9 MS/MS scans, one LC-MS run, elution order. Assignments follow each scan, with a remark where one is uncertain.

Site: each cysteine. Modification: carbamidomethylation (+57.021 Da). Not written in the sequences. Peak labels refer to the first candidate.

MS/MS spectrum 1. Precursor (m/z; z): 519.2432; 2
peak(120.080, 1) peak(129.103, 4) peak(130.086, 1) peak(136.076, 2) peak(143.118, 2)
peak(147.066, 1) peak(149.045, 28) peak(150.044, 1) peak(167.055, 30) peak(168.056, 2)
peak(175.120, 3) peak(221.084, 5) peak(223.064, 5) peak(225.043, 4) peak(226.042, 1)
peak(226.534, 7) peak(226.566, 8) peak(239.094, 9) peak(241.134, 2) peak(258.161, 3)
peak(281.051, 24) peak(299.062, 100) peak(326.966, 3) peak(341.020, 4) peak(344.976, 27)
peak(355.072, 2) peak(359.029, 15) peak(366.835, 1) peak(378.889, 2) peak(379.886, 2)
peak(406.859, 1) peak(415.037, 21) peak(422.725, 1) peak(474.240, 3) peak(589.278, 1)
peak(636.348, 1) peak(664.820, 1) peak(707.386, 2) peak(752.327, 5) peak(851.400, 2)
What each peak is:
- 136.076: immonium Y
- 175.120: y1
- 258.161: a2
- 474.240: y5
- 589.278: y6
- 752.327: y7
- 851.400: y8
Putative IDs:
* WVYDNGGAR (90%)
PTMs: none; Precursor error: -0.8 ppm; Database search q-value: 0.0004; Source protein: Alpha/beta hydrolase fold-3 domain-containing protein (FOMPIDRAFT_1113649, S8EJG8); Measured neutral mass: 1036.472 Da

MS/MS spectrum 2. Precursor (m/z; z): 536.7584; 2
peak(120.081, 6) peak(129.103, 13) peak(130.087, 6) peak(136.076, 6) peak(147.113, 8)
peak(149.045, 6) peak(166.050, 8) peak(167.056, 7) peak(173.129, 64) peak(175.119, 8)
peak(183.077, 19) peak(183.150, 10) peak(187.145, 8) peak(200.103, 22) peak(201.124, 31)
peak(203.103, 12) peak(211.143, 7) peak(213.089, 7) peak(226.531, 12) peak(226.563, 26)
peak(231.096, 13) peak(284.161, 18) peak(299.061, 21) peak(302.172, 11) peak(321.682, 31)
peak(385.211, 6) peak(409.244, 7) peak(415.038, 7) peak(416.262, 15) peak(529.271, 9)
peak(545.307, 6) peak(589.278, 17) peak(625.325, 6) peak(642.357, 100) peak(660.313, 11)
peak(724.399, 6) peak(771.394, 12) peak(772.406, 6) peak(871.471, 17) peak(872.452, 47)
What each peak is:
- 175.119: y1
- 589.278: y5
- 660.313: y6
Putative IDs:
* SDPLAPMGER (90%)
PTMs: none; Precursor error: +0.3 ppm; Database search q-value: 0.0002; Source protein: Uncharacterized protein (FOMPIDRAFT_90068, S8FHI6); Measured neutral mass: 1071.502 Da

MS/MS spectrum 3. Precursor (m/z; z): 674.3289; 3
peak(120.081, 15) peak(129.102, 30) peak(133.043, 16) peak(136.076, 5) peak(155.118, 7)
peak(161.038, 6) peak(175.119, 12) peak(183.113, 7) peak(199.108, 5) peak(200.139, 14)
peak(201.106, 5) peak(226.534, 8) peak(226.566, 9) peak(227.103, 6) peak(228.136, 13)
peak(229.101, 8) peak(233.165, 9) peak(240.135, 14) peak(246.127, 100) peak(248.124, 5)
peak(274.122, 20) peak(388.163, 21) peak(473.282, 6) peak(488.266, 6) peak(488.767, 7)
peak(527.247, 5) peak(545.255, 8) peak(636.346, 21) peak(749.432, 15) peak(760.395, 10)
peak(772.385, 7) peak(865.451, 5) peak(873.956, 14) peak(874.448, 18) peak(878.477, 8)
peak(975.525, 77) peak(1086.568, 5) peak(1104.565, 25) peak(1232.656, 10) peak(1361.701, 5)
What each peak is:
- 120.081: immonium F
- 175.119: y1
- 233.165: a2
Putative IDs:
* FLFESSGNITEHNLQER (60%)
* none of these (40%)
Measured neutral mass: 2019.965 Da
Probable second peptide in the scan: CINLSAEKEPEIYNAIR (3+), giving b2 274.122, b3 388.163, y4 473.282, y5 636.346, y6 749.432, y7 878.477, y8 975.525, y9 1104.565, y10 1232.656, y11 1361.701

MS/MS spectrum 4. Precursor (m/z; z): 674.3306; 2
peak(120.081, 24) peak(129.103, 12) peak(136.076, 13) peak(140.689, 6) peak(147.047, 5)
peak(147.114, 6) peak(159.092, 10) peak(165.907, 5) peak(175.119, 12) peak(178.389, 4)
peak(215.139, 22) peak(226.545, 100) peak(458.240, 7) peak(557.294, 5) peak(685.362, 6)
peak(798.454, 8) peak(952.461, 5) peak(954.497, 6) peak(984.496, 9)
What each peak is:
- 120.081: immonium F
- 175.119: y1
- 458.240: y4
- 557.294: y5
- 685.362: y6
- 798.454: y7
- 984.496: y9
Putative IDs:
* DTFGELQVPADR (99%)
PTMs: none; Precursor error: +0.0 ppm; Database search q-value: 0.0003; Measured neutral mass: 1346.647 Da

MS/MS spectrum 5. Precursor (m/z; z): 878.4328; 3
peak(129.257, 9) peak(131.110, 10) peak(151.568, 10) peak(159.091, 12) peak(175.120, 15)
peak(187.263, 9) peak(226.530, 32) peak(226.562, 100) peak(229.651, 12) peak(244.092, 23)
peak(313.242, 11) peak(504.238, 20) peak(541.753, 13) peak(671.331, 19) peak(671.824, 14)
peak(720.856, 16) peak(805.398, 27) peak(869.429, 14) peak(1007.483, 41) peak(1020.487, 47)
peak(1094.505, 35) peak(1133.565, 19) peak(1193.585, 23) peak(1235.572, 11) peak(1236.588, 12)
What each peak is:
- 175.120: y1
- 504.238: y8++
- 671.331: b12++
- 720.856: b13++
- 805.398: b15-NH3++
- 1007.483: y8
- 1094.505: y9
- 1193.585: y10
Putative IDs:
* DGQALKHDTDLFVVSPYETNVER (60%)
* none of these (40%)
Measured neutral mass: 2632.277 Da

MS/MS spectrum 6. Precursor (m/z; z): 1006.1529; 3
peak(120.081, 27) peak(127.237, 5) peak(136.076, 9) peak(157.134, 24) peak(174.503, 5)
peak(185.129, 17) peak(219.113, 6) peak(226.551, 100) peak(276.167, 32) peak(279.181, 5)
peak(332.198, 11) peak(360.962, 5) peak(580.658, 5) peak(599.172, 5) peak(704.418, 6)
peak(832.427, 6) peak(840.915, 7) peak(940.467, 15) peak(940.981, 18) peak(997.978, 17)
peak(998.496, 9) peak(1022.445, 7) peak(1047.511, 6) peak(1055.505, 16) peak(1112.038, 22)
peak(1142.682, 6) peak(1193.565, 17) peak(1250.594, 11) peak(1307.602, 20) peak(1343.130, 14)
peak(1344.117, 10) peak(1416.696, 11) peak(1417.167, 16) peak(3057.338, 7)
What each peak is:
- 120.081: immonium F
- 136.076: immonium Y
- 157.134: a2
- 185.129: b2
- 219.113: internal FA
- 276.167: y2
- 332.198: b3
- 940.467: y16++
- 997.978: y17++
- 1022.445: y8
- 1055.505: y18++
- 1112.038: y19++
- 1193.565: y20++
- 1250.594: y21++
- 1307.602: y22++
- 1343.130: y23++
Putative IDs:
* AIFANNYLDDSIRPAGYIEWQSTDTR (90%)
PTMs: none; Precursor error: +0.2 ppm; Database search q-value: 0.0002; Source protein: pectinesterase (FOMPIDRAFT_129155, S8E3J3); Measured neutral mass: 3015.437 Da

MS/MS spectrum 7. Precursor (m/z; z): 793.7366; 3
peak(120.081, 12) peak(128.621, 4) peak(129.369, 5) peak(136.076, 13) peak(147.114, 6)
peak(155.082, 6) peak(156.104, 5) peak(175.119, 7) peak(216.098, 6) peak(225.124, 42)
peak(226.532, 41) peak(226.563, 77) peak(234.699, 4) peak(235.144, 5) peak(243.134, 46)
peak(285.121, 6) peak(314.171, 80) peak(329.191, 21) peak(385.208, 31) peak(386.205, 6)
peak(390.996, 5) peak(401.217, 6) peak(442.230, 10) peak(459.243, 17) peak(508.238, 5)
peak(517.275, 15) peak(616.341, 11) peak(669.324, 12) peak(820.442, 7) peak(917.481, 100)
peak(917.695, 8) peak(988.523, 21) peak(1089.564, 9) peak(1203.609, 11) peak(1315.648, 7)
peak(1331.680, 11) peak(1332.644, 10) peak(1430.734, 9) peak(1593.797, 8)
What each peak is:
- 120.081: immonium F
- 136.076: immonium Y
- 155.082: internal PG
- 175.119: y1
- 216.098: internal NT
- 225.124: b2-H2O
- 243.134: b2
- 314.171: b3
- 329.191: y3
- 385.208: b4
- 401.217: internal PGFV
- 442.230: b5
- 459.243: y9++
- 517.275: y5
- 616.341: y6
- 669.324: b8-H2O
- 820.442: y8
- 917.481: y9
- 988.523: y10
- 1089.564: y11
- 1203.609: y12
- 1331.680: y13
- 1430.734: y14
- 1593.797: y15
Putative IDs:
* (+42.01)-SLAAGSSAVYVQNTAPGFVSTPGR (99%)
PTMs: acetylation on the N-terminus; Precursor error: +0.6 ppm; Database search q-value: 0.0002; Source protein: Eukaryotic translation initiation factor 3 subunit F (FOMPIDRAFT_1151491, S8F2J7); Measured neutral mass: 2378.188 Da

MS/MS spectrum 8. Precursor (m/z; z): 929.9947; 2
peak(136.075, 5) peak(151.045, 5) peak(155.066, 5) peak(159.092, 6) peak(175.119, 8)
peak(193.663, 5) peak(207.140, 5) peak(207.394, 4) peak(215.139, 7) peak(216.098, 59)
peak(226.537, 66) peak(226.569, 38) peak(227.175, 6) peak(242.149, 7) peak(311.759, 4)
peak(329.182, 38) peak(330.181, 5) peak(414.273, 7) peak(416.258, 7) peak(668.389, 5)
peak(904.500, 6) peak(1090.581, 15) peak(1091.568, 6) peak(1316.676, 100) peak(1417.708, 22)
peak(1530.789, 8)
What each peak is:
- 159.092: immonium W
- 175.119: y1
- 215.139: internal LT
- 216.098: b2
- 227.175: internal LL
- 242.149: internal QL
- 329.182: b3
- 416.258: y3
- 904.500: y8
- 1090.581: y9
- 1316.676: y11
Putative IDs:
* SQLLTPEWNGFAVLQR (99%)
PTMs: none; Precursor error: +0.6 ppm; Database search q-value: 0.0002; Source protein: NADH-ubiquinone oxidoreductase 78 kDa subunit, mitochondrial (FOMPIDRAFT_161048, S8F480); Measured neutral mass: 1857.975 Da

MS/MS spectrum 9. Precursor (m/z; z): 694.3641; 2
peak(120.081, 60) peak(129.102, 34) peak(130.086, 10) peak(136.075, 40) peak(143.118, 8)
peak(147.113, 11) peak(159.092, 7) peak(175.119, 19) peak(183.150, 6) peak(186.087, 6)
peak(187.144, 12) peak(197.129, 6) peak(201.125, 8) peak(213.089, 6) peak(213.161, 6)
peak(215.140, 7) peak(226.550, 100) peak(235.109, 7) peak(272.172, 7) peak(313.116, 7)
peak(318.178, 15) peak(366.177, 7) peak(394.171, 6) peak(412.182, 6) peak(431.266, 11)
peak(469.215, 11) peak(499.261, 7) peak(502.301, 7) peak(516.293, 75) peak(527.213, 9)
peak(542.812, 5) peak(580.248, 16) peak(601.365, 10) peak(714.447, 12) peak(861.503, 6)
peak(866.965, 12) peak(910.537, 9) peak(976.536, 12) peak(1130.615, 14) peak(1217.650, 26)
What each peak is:
- 120.081: immonium F
- 129.102: y1-H2O
- 130.086: y1-NH3
- 147.113: y1
- 313.116: b3
- 318.178: y4
- 394.171: b4-H2O
- 412.182: b4
- 431.266: y5
- 502.301: y6
- 527.213: b5
- 601.365: y7
- 714.447: y8
- 861.503: y9
- 976.536: y10
Putative IDs:
* (-17.03)-QNSVDFIVALGGGK (99%)
PTMs: cyclisation to pyroglutamate on the N-terminus; Precursor error: -0.5 ppm; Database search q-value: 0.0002; Source protein: Alcohol dehydrogenase iron-type/glycerol dehydrogenase GldA domain-containing protein (FOMPIDRAFT_1024639, S8FJF4); Measured neutral mass: 1386.714 Da

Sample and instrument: Sample source (organism): Fomitopsis pinicola. The protease here was trypsin. Instrument = Orbitrap Exploris 480.